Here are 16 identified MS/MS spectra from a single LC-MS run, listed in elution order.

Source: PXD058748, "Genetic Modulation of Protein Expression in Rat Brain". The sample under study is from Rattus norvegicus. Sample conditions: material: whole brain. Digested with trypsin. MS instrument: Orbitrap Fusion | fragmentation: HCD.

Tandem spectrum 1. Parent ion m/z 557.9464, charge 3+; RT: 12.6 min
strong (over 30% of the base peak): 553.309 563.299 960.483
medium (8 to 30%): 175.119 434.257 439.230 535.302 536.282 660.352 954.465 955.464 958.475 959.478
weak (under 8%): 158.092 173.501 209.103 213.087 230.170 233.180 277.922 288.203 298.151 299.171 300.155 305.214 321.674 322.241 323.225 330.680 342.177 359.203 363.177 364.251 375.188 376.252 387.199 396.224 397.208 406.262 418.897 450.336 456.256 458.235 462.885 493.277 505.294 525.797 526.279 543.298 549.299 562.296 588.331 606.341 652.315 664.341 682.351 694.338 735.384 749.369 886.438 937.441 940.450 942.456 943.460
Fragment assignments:
- 175.119: y1 +R
- 387.199: y3 +PD
- 458.235: y4 +A
- 298.151: y5^2 +H
- 652.315: y6 +G
- 749.369: y7 +P
- 375.188: y7^2
- 937.441: y9 +TS
- 376.252: b1 +(tmtpro)-A
- 505.294: b2 +E
- 606.341: b3 +T
- 735.384: b4 +E
- 158.092: y1-NH3
- 588.331: b3-H2O
- 305.214: tag ion
Potential peptides:
- (tmtpro)-AETETSPGHAPDR (confidence 90%)
Modified residues: a TMTpro tag on the N-terminus | Explained intensity: 14% | Protein match: Similar to BC003277 protein (Predicted), isoform CRA_a (Tmem51, A6ITY1) | Measured neutral mass: 1670.817 Da | Order not shown by the fragments: T5-S6, P11-D12

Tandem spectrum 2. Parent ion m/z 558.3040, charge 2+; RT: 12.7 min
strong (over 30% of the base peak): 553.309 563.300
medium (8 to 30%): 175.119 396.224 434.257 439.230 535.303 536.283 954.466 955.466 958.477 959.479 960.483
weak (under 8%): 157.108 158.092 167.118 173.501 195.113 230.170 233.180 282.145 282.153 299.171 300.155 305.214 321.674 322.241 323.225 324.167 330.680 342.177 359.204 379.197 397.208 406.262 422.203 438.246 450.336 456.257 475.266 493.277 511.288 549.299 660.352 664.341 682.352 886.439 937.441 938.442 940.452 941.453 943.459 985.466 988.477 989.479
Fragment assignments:
- 175.119: y1 +R
- 359.204: y3 +PS
- 456.257: y4 +P
- 553.309: y5 +P
- 682.352: y6 +E
- 434.257: b1 +(tmtpro)-E
- 563.300: b2 +E
- 660.352: b3 +P
- 157.108: y1-H2O
- 158.092: y1-NH3
- 342.177: y3-NH3
- 438.246: y4-H2O
- 439.230: y4-NH3
- 536.283: y5-NH3
- 664.341: y6-H2O
- 406.262: a1
- 535.303: a2
- 549.299: prec-H2O^2
- 167.118: int. PP-CO
- 195.113: int. PP
- 282.145: int. PPS
- 379.197: int. PPPS
- 305.214: tag ion
Potential peptides:
- (tmtpro)-EEPPPSR (confidence 95%)
Modified residues: a TMTpro tag on the N-terminus | Explained intensity: 61% | Measured neutral mass: 1114.593 Da | Order not shown by the fragments: P5-S6

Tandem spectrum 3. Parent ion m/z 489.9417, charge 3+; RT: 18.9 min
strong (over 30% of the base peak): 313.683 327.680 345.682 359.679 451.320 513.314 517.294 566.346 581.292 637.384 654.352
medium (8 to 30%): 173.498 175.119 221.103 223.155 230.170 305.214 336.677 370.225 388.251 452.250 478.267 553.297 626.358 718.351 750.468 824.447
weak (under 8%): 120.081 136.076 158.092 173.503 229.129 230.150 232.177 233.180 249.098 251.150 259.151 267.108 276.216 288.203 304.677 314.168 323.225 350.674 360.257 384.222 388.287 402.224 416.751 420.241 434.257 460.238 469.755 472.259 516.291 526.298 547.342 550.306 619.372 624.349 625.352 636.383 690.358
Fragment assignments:
- 451.320: y1 +K(tmtpro)
- 566.346: y2 +D
- 637.384: y3 +A
- 750.468: y4 +I
- 452.250: b1 +(tmtpro)-M(ox)
- 581.292: b2 +E
- 718.351: b3 +H
- 359.679: b3^2
- 619.372: y3-H2O
- 517.294: b2-CH4SO
- 654.352: b3-CH4SO
- 350.674: b3-H2O^2
- 553.297: a2
- 690.358: a3
- 305.214: tag ion
Potential peptides:
- (tmtpro)-M(ox)EHIADK(tmtpro) (confidence 99%)
Modified residues: a TMTpro tag on the N-terminus, oxidation on M1 and a TMTpro tag on K7 | Explained intensity: 45% | Protein match: ATP-sensitive inward rectifier potassium channel 10 (Kcnj10, P49655) | Measured neutral mass: 1466.803 Da | Order not shown by the fragments: none

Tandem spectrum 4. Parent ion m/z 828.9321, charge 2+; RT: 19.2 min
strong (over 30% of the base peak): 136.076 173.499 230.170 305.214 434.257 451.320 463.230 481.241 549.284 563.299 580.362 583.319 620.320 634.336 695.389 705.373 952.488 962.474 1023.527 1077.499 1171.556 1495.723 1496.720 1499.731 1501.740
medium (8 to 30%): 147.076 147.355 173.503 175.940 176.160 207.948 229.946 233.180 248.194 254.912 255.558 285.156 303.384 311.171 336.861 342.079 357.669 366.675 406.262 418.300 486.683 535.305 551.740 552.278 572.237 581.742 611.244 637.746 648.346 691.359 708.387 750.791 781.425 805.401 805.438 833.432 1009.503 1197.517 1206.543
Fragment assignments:
- 451.320: y1 +K(tmtpro)
- 580.362: y2 +E
- 695.389: y3 +D
- 952.488: y6 +GAE
- 1023.527: y7 +A
- 434.257: b1 +(tmtpro)-E
- 563.299: b2 +E
- 634.336: b3 +A
- 705.373: b4 +A
- 833.432: b6 +GA
- 962.474: b7 +E
- 1077.499: b8 +D
- 1206.543: b9 +E
- 406.262: a1
- 535.305: a2
- 805.438: a6
- 305.214: tag ion
Potential peptides:
- (tmtpro)-EEAAGAEDEK(tmtpro) (confidence 99%)
Modified residues: a TMTpro tag on the N-terminus and a TMTpro tag on K10 | Explained intensity: 37% | Protein match: Calmodulin-regulated spectrin-associated protein 2 (Camsap2, D4AEC2) | Measured neutral mass: 1655.850 Da | Order not shown by the fragments: G5-A6

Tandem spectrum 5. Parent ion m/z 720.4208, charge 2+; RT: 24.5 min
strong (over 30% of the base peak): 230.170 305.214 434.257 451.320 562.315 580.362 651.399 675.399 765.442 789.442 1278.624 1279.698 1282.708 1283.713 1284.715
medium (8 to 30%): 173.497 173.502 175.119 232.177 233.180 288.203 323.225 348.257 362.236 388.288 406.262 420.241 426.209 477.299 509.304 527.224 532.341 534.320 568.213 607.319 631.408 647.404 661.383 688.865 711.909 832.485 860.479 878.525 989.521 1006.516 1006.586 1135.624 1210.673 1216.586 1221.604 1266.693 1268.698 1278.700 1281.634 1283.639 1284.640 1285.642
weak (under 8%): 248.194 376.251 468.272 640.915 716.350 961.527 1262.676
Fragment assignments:
- 451.320: y1 +K(tmtpro)
- 580.362: y2 +E
- 651.399: y3 +A
- 765.442: y4 +N
- 878.525: y5 +I
- 1006.586: y6 +Q
- 434.257: b1 +(tmtpro)-E
- 562.315: b2 +Q
- 675.399: b3 +I
- 789.442: b4 +N
- 860.479: b5 +A
- 989.521: b6 +E
- 406.262: a1
- 534.320: a2
- 647.404: a3
- 832.485: a5
- 961.527: a6
- 711.909: prec-NH3^2
- 305.214: tag ion
Potential peptides:
- (tmtpro)-EQINAEK(tmtpro) (confidence 98%)
Modified residues: a TMTpro tag on the N-terminus and a TMTpro tag on K7 | Explained intensity: 48% | Measured neutral mass: 1438.827 Da | Order not shown by the fragments: none

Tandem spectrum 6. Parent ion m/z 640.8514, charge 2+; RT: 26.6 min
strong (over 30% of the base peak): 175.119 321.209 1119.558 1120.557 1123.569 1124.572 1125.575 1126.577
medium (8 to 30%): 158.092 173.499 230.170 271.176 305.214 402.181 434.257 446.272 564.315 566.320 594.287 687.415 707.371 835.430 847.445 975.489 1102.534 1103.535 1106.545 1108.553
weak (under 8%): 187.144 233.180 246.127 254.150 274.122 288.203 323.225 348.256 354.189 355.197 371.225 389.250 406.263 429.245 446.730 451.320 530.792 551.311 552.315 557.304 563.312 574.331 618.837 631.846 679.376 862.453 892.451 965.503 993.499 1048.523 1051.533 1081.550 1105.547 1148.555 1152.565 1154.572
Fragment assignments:
- 175.119: y1 +R
- 288.203: y2 +I
- 389.250: y3 +T
- 446.272: y4 +G
- 574.331: y5 +Q
- 687.415: y6 +L
- 847.445: y7 +C(cam)
- 434.257: b1 +(tmtpro)-E
- 594.287: b2 +C(cam)
- 707.371: b3 +L
- 835.430: b4 +Q
- 892.451: b5 +G
- 993.499: b6 +T
- 158.092: y1-NH3
- 271.176: y2-NH3
- 429.245: y4-NH3
- 557.304: y5-NH3
- 975.489: b6-H2O
- 406.263: a1
- 679.376: a3
- 965.503: a6
- 631.846: prec-H2O^2
- 402.181: int. C(cam)LQ
- 305.214: tag ion
Potential peptides:
- (tmtpro)-EC(cam)LQGTIR (confidence 99%)
Modified residues: a TMTpro tag on the N-terminus and carbamidomethylation on C2 | Explained intensity: 28% | Protein match: RanBP-type and C3HC4-type zinc finger-containing protein 1 (Rbck1, Q62921) | Measured neutral mass: 1279.688 Da | Order not shown by the fragments: none

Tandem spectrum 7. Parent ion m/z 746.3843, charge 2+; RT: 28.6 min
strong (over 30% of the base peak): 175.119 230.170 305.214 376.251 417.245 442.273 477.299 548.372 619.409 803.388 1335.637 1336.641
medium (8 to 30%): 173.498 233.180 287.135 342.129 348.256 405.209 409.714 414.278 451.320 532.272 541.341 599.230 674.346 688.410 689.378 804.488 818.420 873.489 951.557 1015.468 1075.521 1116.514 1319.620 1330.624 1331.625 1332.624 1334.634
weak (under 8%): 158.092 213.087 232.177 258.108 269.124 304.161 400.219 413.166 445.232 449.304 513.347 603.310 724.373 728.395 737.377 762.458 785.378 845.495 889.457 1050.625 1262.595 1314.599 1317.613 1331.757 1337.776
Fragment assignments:
- 175.119: y1 +R
- 304.161: y2 +E
- 417.245: y3 +L
- 532.272: y4 +D
- 603.310: y5 +A
- 674.346: y6 +A
- 803.388: y7 +E
- 1015.468: y9 +PD
- 1116.514: y10 +T
- 376.251: b1 +(tmtpro)-A
- 477.299: b2 +T
- 689.378: b4 +PD
- 818.420: b5 +E
- 889.457: b6 +A
- 1075.521: b8 +AD
- 158.092: y1-NH3
- 287.135: y2-NH3
- 400.219: y3-NH3
- 785.378: y7-H2O
- 348.256: a1
- 449.304: a2
- 737.377: prec-H2O^2
- 213.087: int. PD
- 258.108: int. AAD
- 342.129: int. PDE
- 413.166: int. PDEA
- 599.230: int. PDEAAD
- 305.214: tag ion
Potential peptides:
- (tmtpro)-ATPDEAADLER (confidence 99%)
Modified residues: a TMTpro tag on the N-terminus | Explained intensity: 50% | Measured neutral mass: 1490.754 Da | Order not shown by the fragments: P3-D4

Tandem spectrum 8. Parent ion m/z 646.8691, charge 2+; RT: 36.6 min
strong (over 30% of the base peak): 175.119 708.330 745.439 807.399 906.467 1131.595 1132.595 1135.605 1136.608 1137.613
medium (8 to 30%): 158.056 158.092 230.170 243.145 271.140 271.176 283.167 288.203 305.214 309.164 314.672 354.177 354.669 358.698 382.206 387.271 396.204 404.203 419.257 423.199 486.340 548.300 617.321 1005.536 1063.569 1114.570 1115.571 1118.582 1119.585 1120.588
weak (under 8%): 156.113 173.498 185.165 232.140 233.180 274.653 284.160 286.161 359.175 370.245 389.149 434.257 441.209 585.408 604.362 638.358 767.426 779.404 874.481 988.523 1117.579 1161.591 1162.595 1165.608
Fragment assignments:
- 175.119: y1 +R
- 288.203: y2 +I
- 387.271: y3 +V
- 486.340: y4 +V
- 585.408: y5 +V
- 745.439: y6 +C(cam)
- 874.481: y7 +E
- 419.257: b1 +(tmtpro)-N
- 548.300: b2 +E
- 708.330: b3 +C(cam)
- 807.399: b4 +V
- 906.467: b5 +V
- 1005.536: b6 +V
- 158.092: y1-NH3
- 271.176: y2-NH3
- 370.245: y3-NH3
- 779.404: a4
- 638.358: prec-NH3^2
- 359.175: int. C(cam)VV
- 389.149: int. EC(cam)V
- 305.214: tag ion
Potential peptides:
- (tmtpro)-NEC(cam)VVVIR (confidence 99%)
Modified residues: a TMTpro tag on the N-terminus and carbamidomethylation on C3 | Explained intensity: 34% | Protein match: Eukaryotic translation initiation factor 2 subunit 1 (Eif2s1, P68101) | Measured neutral mass: 1291.724 Da | Order not shown by the fragments: none

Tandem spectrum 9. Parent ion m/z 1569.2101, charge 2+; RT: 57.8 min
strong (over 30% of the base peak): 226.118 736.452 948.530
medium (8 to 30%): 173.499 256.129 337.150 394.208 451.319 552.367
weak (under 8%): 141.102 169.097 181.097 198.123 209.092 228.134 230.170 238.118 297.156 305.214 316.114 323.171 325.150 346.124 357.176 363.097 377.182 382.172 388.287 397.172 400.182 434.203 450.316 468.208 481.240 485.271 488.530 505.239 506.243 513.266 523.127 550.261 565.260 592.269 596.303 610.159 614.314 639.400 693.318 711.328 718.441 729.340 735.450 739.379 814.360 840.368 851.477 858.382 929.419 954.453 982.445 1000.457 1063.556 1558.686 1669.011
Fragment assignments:
- 451.319: y1 +K(tmtpro)
- 552.367: y2 +T
- 639.400: y3 +S
- 736.452: y4 +P
- 851.477: y5 +D
- 948.530: y6 +P
- 1063.556: y7 +D
- 468.208: b4
- 565.260: b5 +P
- 718.441: y4-H2O
- 141.102: int. PA-CO
- 169.097: int. PA
- 198.123: int. PQ-CO
- 226.118: int. PQ
- 238.118: int. PAS-H2O
- 256.129: int. PAS
- 297.156: int. QPA
- 316.114: int. DEA
- 323.171: int. PQP
- 346.124: int. TDE
- 363.097: int. C(cam)SD
- 394.208: int. PQPA
- 397.172: int. PDPS
- 400.182: int. PASSG
- 481.240: int. PQPAS
- 513.266: int. PASSGL
- 523.127: int. C(cam)C(cam)SD
- 305.214: tag ion
Potential peptides:
- (ac)-AEPQPASSGLTDEAALSC(cam)C(cam)SDPDPSTK(tmtpro) (confidence 90%)
Modified residues: acetylation on the N-terminus, carbamidomethylation on C18, carbamidomethylation on C19 and a TMTpro tag on K27 | Explained intensity: 69% | Protein match: Lactoylglutathione lyase (Glo1, Q6P7Q4) | Measured neutral mass: 3136.406 Da | Order not shown by the fragments: A1-Q4, A6-S20

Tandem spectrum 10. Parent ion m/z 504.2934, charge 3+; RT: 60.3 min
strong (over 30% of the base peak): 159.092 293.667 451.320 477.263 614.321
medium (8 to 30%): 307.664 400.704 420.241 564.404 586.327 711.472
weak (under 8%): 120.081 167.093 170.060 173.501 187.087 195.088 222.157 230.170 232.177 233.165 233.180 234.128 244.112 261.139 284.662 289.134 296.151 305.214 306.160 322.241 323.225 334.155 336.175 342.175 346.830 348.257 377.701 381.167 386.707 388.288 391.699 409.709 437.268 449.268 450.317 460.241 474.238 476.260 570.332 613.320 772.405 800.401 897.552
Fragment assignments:
- 451.320: y1 +K(tmtpro)
- 564.404: y2 +L
- 711.472: y3 +F
- 897.552: y4 +W
- 420.241: b1 +(tmtpro)-D
- 477.263: b2 +G
- 614.321: b3 +H
- 307.664: b3^2
- 800.401: b4 +W
- 400.704: b4^2
- 474.238: b5^2 +F
- 391.699: b4-H2O^2
- 449.268: a2
- 586.327: a3
- 772.405: a4
- 167.093: int. GH-CO
- 195.088: int. GH
- 306.160: int. WF-CO
- 334.155: int. WF
- 381.167: int. GHW
- 120.081: immonium F
- 159.092: immonium W
- 305.214: tag ion
Potential peptides:
- (tmtpro)-DGHWFLK(tmtpro) (confidence 99%)
Modified residues: a TMTpro tag on the N-terminus and a TMTpro tag on K7 | Explained intensity: 77% | Protein match: Disks large-associated protein 1 (Dlgap1, P97836) | Measured neutral mass: 1509.858 Da | Order not shown by the fragments: none

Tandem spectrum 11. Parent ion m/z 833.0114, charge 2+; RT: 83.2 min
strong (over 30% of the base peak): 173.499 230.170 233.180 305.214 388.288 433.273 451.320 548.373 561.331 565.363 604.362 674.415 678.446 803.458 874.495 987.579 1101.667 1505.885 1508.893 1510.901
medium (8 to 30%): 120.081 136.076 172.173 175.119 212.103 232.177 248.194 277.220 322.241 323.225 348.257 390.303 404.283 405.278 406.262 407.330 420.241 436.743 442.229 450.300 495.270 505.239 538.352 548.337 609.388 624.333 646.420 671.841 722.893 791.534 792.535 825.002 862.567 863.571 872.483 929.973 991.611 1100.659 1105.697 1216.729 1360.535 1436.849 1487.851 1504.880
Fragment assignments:
- 451.320: y1 +K(tmtpro)
- 565.363: y2 +N
- 678.446: y3 +L
- 791.534: y4 +L
- 862.567: y5 +A
- 991.611: y6 +E
- 433.273: b1 +(tmtpro)-Q
- 561.331: b2 +Q
- 674.415: b3 +L
- 803.458: b4 +E
- 874.495: b5 +A
- 987.579: b6 +L
- 1100.659: b7 +L
- 548.337: y2-NH3
- 405.278: a1
- 646.420: a3
- 442.229: int. QLEA
- 305.214: tag ion
Potential peptides:
- (tmtpro)-QQLEALLNK(tmtpro) (confidence 99%)
Modified residues: a TMTpro tag on the N-terminus and a TMTpro tag on K9 | Explained intensity: 44% | Measured neutral mass: 1664.008 Da | Order not shown by the fragments: none

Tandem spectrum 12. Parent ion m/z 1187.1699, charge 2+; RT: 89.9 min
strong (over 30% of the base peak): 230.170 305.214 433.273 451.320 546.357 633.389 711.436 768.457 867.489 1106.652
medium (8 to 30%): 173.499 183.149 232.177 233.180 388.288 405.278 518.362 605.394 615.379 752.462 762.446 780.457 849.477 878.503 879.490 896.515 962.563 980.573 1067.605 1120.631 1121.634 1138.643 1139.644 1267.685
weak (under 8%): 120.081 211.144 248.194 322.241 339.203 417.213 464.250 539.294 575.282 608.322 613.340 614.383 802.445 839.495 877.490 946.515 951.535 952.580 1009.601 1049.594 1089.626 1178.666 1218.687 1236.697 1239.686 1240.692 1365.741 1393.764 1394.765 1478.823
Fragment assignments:
- 451.320: y1 +K(tmtpro)
- 614.383: y2 +Y
- 711.436: y3 +P
- 768.457: y4 +G
- 896.515: y5 +Q
- 1009.601: y6 +I
- 1106.652: y7 +P
- 1393.764: y10 +SAE
- 433.273: b1 +(tmtpro)-Q
- 546.357: b2 +L
- 633.389: b3 +S
- 780.457: b4 +F
- 867.489: b5 +S
- 980.573: b6 +L
- 1067.605: b7 +S
- 1138.643: b8 +A
- 1267.685: b9 +E
- 879.490: y5-NH3
- 1089.626: y7-NH3
- 615.379: b3-H2O
- 762.446: b4-H2O
- 849.477: b5-H2O
- 962.563: b6-H2O
- 1049.594: b7-H2O
- 1120.631: b8-H2O
- 405.278: a1
- 518.362: a2
- 605.394: a3
- 752.462: a4
- 839.495: a5
- 952.580: a6
- 1239.686: a9
- 1178.666: prec-NH3^2
- 183.149: int. PI-CO
- 211.144: int. PI
- 339.203: int. PIQ
- 120.081: immonium F
- 305.214: tag ion
- 1121.634: b8-H2O iso1
- 1139.644: b8 iso1
- 1240.692: a9 iso1
- 1394.765: y10 iso1
Potential peptides:
- (tmtpro)-QLSFSLSAEPIQGPYK(tmtpro) (confidence 99%)
Modified residues: a TMTpro tag on the N-terminus and a TMTpro tag on K16 | Explained intensity: 85% | Measured neutral mass: 2372.325 Da | Order not shown by the fragments: none

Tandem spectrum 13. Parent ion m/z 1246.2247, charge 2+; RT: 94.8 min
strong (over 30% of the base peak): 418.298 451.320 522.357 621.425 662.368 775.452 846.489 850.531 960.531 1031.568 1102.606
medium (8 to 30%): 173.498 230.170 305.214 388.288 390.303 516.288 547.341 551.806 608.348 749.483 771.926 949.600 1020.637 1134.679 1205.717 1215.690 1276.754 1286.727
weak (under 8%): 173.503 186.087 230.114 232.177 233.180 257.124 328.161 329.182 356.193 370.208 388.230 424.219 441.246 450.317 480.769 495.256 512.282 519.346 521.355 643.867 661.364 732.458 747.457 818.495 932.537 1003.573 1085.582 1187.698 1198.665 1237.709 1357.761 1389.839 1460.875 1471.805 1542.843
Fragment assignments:
- 451.320: y1 +K(tmtpro)
- 522.357: y2 +A
- 621.425: y3 +V
- 749.483: y4 +Q
- 850.531: y5 +T
- 949.600: y6 +V
- 1020.637: y7 +A
- 1134.679: y8 +N
- 1205.717: y9 +A
- 1276.754: y10 +A
- 1389.839: y11 +L
- 1460.875: y12 +A
- 418.298: b1 +(tmtpro)-L
- 547.341: b2 +E
- 662.368: b3 +D
- 775.452: b4 +I
- 846.489: b5 +A
- 960.531: b6 +N
- 1031.568: b7 +A
- 1102.606: b8 +A
- 1215.690: b9 +L
- 1286.727: b10 +A
- 1357.761: b11 +A
- 1471.805: b12 +N
- 1542.843: b13 +A
- 732.458: y4-NH3
- 1187.698: y9-H2O
- 1085.582: b8-NH3
- 1198.665: b9-NH3
- 390.303: a1
- 519.346: a2
- 747.457: a4
- 818.495: a5
- 932.537: a6
- 1003.573: a7
- 1237.709: prec-NH3^2
- 186.087: int. AN
- 230.114: int. TQ
- 257.124: int. ANA
- 328.161: int. ANAA
- 329.182: int. VTQ
- 356.193: int. ANAV
- 370.208: int. IANA
- 305.214: tag ion
Potential peptides:
- (tmtpro)-LEDIANAALAANAVTQVAK(tmtpro) (confidence 99%)
Modified residues: a TMTpro tag on the N-terminus and a TMTpro tag on K19 | Explained intensity: 83% | Protein match: Sec1 family domain-containing protein 1 (Scfd1, Q62991) | Measured neutral mass: 2490.435 Da | Order not shown by the fragments: none

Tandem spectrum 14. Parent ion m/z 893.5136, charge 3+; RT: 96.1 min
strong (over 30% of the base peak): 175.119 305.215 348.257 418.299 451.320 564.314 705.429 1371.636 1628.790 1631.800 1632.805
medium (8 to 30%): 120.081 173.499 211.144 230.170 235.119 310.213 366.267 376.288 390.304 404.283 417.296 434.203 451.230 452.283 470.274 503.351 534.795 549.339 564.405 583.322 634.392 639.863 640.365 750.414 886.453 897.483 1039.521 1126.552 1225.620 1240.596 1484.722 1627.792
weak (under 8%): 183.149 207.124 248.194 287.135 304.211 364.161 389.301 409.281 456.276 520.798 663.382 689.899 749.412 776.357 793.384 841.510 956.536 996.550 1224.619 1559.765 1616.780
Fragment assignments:
- 451.320: y1 +K(tmtpro)
- 564.405: y2 +I
- 841.510: y4 +NY
- 956.536: y5 +D
- 404.283: b1 +(tmtpro)-V
- 503.351: b2 +V
- 634.392: b3 +M
- 705.429: b4 +A
- 470.274: b6^2 +PH
- 534.795: b7^2 +E
- 583.322: b8^2 +P
- 639.863: b9^2 +L
- 376.288: a1
- 310.213: int. PLV
- 364.161: int. PHE
- 409.281: int. PLVV
- 120.081: immonium F
- 305.215: tag ion
Potential peptides:
- (tmtpro)-VVMAPHEPLVVFVDNYIK(tmtpro) (confidence 99%)
Modified residues: a TMTpro tag on the N-terminus and a TMTpro tag on K18 | Explained intensity: 27% | Measured neutral mass: 2677.519 Da | Order not shown by the fragments: P5-H6, V10-V13, N15-Y16

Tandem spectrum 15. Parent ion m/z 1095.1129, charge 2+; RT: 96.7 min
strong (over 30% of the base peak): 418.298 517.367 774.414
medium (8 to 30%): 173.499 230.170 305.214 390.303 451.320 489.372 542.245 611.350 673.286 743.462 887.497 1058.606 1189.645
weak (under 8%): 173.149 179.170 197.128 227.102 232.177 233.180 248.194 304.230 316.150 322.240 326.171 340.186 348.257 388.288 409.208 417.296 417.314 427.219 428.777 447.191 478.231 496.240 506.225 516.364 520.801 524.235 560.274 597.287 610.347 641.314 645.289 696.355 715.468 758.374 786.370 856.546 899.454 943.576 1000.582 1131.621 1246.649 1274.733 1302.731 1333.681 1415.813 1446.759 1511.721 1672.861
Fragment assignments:
- 451.320: y1 +K(tmtpro)
- 611.350: y2 +C(cam)
- 774.414: y3 +Y
- 887.497: y4 +I
- 1000.582: y5 +I
- 1131.621: y6 +M
- 1246.649: y7 +D
- 1333.681: y8 +S
- 1446.759: y9 +L
- 1672.861: y11 +PE
- 418.298: b1 +(tmtpro)-L
- 517.367: b2 +V
- 743.462: b4 +PE
- 856.546: b5 +L
- 943.576: b6 +S
- 1058.606: b7 +D
- 1189.645: b8 +M
- 1302.731: b9 +I
- 1415.813: b10 +I
- 390.303: a1
- 489.372: a2
- 715.468: a4
- 1274.733: a9
- 197.128: int. VP
- 227.102: int. PE
- 316.150: int. LSD
- 326.171: int. VPE
- 340.186: int. PEL
- 427.219: int. PELS
- 447.191: int. LSDM
- 542.245: int. PELSD
- 673.286: int. PELSDM
- 305.214: tag ion
Potential peptides:
- (tmtpro)-LVPELSDMIIYC(cam)K(tmtpro) (confidence 99%)
Modified residues: a TMTpro tag on the N-terminus, carbamidomethylation on C12 and a TMTpro tag on K13 | Explained intensity: 83% | Protein match: 1-phosphatidylinositol 4,5-bisphosphate phosphodiesterase delta-1 (Plcd1, P10688) | Measured neutral mass: 2188.211 Da | Order not shown by the fragments: P3-E4

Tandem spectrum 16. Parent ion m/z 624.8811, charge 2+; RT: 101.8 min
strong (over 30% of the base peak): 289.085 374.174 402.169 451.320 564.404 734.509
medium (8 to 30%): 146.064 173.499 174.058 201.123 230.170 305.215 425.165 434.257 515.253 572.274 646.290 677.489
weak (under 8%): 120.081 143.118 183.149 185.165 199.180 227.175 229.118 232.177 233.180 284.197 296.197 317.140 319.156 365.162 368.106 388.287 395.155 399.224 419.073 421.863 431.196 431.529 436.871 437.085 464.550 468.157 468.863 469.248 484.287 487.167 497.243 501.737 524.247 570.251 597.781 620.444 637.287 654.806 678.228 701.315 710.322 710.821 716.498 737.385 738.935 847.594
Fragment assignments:
- 451.320: y1 +K(tmtpro)
- 564.404: y2 +L
- 677.489: y3 +L
- 734.509: y4 +G
- 847.594: y5 +I
- 174.058: b1 +(ac)-M
- 289.085: b2 +D
- 402.169: b3 +L
- 515.253: b4 +I
- 572.274: b5 +G
- 716.498: y4-H2O
- 497.243: b4-H2O
- 146.064: a1
- 374.174: a3
- 199.180: int. LI-CO
- 201.123: int. DL-CO
- 227.175: int. LI
- 229.118: int. DL
- 284.197: int. LIG
- 399.224: int. DLIG
- 305.215: tag ion
Potential peptides:
- (ac)-MDLIGLLK(tmtpro) (confidence 99%)
Modified residues: acetylation on the N-terminus and a TMTpro tag on K8 | Explained intensity: 74% | Protein match: 1-acyl-sn-glycerol-3-phosphate acyltransferase delta (Agpat4, Q924S1) | Measured neutral mass: 1247.748 Da | Order not shown by the fragments: none